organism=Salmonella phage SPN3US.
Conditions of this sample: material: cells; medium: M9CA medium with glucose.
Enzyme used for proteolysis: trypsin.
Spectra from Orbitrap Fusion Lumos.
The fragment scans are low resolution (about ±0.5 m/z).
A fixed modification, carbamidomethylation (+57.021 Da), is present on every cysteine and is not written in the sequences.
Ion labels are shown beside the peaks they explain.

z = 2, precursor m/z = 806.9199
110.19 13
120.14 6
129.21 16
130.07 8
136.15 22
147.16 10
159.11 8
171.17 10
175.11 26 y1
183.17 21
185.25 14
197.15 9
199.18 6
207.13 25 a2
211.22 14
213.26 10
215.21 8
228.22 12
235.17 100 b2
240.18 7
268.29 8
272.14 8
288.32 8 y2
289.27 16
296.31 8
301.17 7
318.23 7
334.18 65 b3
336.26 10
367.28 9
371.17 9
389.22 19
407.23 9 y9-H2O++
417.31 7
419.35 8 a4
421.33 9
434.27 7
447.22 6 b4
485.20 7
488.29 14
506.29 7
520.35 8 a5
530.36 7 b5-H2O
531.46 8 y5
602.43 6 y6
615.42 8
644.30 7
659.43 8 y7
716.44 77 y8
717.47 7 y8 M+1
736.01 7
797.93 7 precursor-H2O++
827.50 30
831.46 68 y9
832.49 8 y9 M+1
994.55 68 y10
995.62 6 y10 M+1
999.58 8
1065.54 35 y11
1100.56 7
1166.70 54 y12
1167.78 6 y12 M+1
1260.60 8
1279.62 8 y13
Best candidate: YAVITAYN[+0.9840]GGAGSVLR 0.99
Chemical formula: C72H113N19O23; Theoretical neutral mass: 1611.8257 Da; Mass error: -0.3 ppm; Share of listed intensity explained: 60%; Cleavages seen: 12 of 15; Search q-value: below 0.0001